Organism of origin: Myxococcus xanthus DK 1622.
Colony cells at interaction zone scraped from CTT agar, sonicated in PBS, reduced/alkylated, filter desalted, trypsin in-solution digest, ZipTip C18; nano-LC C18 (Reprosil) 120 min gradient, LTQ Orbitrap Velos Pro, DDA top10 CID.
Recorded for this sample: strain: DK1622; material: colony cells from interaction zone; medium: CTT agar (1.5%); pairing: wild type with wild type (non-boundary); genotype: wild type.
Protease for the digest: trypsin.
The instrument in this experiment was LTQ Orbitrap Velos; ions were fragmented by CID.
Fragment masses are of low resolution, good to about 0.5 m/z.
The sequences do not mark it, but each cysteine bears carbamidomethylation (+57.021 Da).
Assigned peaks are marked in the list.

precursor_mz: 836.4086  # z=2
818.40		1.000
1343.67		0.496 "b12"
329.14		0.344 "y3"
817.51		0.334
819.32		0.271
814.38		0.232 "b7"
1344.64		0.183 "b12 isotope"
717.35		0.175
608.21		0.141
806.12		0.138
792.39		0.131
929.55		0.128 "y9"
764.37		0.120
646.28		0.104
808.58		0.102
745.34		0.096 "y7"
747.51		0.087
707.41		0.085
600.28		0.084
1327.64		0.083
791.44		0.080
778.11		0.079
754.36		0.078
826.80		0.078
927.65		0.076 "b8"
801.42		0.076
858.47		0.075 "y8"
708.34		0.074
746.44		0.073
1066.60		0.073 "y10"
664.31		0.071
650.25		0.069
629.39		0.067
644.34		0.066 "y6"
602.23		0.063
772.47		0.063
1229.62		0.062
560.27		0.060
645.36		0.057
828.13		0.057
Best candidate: LYNTNHALTAEDPGR (0.90)
PTMs: none
Chemical formula: C71H110N22O25
Share of listed intensity explained: 31%
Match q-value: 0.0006
Protein's organism: Myxococcus xanthus
Neutral mass: 1670.803 Da
Specificity: one end was not made by the enzyme
Residues whose order the peaks leave open: L1-N5, A10-D12, P13-R15